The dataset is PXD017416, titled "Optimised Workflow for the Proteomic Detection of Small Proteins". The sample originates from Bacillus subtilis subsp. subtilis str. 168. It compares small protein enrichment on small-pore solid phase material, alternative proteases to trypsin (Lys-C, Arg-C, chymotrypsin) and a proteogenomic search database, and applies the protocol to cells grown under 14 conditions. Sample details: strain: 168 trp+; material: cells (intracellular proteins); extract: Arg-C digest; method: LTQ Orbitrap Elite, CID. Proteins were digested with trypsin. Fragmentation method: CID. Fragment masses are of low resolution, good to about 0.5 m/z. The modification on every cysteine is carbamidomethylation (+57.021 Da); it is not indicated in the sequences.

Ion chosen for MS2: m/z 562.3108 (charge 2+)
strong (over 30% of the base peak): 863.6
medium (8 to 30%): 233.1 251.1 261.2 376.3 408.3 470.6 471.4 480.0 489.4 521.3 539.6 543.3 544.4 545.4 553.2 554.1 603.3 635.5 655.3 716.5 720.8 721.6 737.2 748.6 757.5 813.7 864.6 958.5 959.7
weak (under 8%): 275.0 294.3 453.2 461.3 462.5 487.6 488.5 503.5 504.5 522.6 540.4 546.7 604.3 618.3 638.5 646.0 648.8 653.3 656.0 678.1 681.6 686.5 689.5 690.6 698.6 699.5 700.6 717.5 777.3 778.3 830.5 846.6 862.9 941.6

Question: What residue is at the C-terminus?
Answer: F, that is, phenylalanine.

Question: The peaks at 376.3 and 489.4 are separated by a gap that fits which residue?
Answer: A difference of 113.1 is observed; it matches leucine or isoleucine (L/I), residue mass 113.1.

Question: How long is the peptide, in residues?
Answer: 9 residues long.

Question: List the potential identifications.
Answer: FIDINLNKF
Certainty: confident, 99%

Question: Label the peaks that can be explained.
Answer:
863.6: y7
233.1: a2
864.6: y7 iso1
635.5: y5
958.5: b8
553.2: parent-18(2+)
261.2: b2
748.6: y6
376.3: b3
471.4: b4-18
489.4: b4
603.3: b5
408.3: y3
521.3: y4
716.5: b6
480.0: b8(2+) or y8-18(2+)
959.7: b8 iso1
846.6: y7-17
461.3: a4
830.5: b7
699.5: b6-17
294.3: y2
941.6: b8-17
604.3: b5 iso1
700.6: b6-17 iso1
717.5: b6 iso1

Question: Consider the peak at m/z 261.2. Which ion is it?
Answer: For m/z 261.2, the assignment is b2: the first 2 residues (FI), charge 1+.

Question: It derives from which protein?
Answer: CTP synthase (pyrG, P13242), residues 78 to 86.

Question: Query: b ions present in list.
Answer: b2, b3, b4, b5, b6, b7 and b8.